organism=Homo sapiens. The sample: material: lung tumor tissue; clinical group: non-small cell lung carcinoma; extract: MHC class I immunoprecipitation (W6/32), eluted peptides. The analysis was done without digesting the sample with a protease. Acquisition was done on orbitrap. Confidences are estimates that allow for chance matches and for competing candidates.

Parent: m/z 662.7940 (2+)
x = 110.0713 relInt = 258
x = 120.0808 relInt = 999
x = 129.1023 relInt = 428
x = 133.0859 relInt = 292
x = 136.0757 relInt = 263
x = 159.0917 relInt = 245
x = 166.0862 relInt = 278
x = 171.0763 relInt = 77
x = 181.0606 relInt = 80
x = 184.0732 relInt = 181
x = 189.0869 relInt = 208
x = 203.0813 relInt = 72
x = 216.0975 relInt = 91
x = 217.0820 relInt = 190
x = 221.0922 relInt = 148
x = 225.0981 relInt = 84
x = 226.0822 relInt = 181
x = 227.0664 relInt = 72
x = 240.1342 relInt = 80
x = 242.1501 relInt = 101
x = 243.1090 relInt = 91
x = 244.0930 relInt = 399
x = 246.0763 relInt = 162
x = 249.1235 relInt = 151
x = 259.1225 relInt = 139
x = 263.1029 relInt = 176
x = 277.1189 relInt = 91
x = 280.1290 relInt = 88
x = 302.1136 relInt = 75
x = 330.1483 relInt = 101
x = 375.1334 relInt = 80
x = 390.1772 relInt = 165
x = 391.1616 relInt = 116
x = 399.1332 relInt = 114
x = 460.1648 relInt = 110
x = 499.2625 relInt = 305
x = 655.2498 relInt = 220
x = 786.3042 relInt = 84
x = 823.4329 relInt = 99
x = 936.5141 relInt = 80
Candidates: {"SEQDWSAIQNF": "90%"}
Theoretical neutral mass: 1323.5731 Da; Error: +0.2 ppm; Cleavages seen: 4 of 10; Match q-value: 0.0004; Measured neutral mass: 1323.573 Da; Residues the ladder does not order: S1-E2, Q3-D4, W5-Q9
Identified fragments: 166.0862: y1 +F, 280.1290: y2 +N, 217.0820: b2 +SE, 460.1648: b4 +QD, 263.1029: y2-NH3, 390.1772: y3-H2O, 391.1616: y3-NH3, 786.3042: b7-H2O, 189.0869: a2, 120.0808: Imm-F, 159.0917: Imm-W